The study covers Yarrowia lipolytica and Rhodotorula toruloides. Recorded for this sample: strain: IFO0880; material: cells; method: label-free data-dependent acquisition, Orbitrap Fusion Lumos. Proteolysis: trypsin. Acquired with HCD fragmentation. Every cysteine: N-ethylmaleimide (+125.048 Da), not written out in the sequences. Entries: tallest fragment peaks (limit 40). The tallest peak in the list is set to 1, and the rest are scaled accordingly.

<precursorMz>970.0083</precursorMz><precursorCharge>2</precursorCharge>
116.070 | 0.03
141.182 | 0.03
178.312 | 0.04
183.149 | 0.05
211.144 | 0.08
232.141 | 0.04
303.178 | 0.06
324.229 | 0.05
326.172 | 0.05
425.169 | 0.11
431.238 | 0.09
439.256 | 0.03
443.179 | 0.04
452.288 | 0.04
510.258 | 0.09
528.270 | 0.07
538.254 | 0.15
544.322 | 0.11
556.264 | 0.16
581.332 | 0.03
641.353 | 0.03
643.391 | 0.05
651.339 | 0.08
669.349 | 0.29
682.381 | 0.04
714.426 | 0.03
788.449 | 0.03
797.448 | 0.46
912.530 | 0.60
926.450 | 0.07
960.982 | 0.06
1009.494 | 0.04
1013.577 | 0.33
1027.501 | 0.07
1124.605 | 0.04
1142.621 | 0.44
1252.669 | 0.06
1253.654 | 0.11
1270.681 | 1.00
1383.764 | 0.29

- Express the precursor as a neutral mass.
  Mass (neutral) 1938.002 Da, computed as (m/z − 1.00728) × 2.

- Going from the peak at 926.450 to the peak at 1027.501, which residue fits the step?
  The gap is 101.051, which matches threonine (T), residue mass 101.048.

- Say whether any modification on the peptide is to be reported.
  Negative.

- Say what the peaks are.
  int. PL-CO 183.149; int. PL 211.144; y2+ 232.141; y3+ 303.178; int. PLI 324.229; int. DPL 326.172; b4-H2O+ 425.169; y5+ 431.238; int. DPLI 439.256; b4+ 443.179; int. PLIQ 452.288; a5+ 528.270; b5-H2O+ 538.254; y6+ 544.322; b5+ 556.264; int. PLIQE 581.332; a6+ 641.353; y7+ 643.391; b6-H2O+ 651.339; b6+ 669.349; int. PLIQET 682.381; y8+ 714.426; y16-H2O++ 788.449; y16++ 797.448; y10+ 912.530; b8+ 926.450; b9-H2O+ 1009.494; y11+ 1013.577; b9+ 1027.501; y12-H2O+ 1124.605; y12+ 1142.621; y13-H2O+ 1252.669; y13-NH3+ 1253.654; y13+ 1270.681; y14+ 1383.764

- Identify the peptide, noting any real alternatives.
  ETDPLIQETPTAVLGAAGR
Probability: 99%

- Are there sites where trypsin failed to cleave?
  The peptide contains none.

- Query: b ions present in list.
  b4, b5, b6, b8 and b9.